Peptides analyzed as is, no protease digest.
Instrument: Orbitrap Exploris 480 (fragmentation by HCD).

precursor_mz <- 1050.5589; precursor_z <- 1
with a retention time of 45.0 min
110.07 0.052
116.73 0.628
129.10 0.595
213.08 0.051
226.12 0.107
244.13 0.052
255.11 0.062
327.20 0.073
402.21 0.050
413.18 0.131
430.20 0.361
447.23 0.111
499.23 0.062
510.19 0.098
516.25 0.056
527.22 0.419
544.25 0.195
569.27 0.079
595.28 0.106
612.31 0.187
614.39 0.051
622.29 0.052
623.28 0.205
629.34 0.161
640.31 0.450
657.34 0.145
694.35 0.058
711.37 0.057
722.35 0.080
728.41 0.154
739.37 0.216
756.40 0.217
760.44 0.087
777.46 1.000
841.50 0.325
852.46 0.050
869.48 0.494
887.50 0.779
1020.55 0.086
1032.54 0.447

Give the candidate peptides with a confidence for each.
ASDRNIVLY
Conf.: 99%

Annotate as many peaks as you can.
327.20 → internal-NIV
402.21 → a4
413.18 → b4-NH3
430.20 → b4
527.22 → b5-NH3
544.25 → b5
629.34 → a6
640.31 → b6-NH3
657.34 → b6
728.41 → a7
739.37 → b7-NH3
756.40 → b7
760.44 → y6-NH3
777.46 → y6
841.50 → a8
852.46 → b8-NH3
869.48 → b8
1032.54 → p-H2O

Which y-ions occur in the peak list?
y6.

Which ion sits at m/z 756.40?
m/z 756.40: b7, the first 7 residues (ASDRNIV), charge 1+.

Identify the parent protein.
DDB1- and CUL4-associated factor 13 (DCAF13, Q9NV06), residues 216 to 224.

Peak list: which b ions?
b4, b5, b6, b7 and b8.